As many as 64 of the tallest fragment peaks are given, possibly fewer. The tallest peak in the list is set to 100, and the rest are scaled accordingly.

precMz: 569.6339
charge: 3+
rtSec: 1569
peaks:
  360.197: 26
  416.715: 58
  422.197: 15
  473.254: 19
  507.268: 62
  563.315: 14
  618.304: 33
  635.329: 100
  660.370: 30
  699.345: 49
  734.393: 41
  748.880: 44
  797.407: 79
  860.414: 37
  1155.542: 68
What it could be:
1. IPVGK(cam)GC(cam)GFVQFANR	70%
2. something else	30%
Observed mass: 1705.880 Da
Annotation: y3 360.197, y4 507.268, y5 635.329, y6 734.393, y10 1155.542, y12^2+ 699.345, y13^2+ 748.880, y14^2+ 797.407, y5-NH3 618.304

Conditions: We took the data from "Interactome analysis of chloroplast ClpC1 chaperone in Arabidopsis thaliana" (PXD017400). Organism(s): Arabidopsis thaliana. The sample: material: rosette leaf, StrepTactin affinity eluate. Proteins were subjected to digestion with trypsin. Spectrometer: Q Exactive.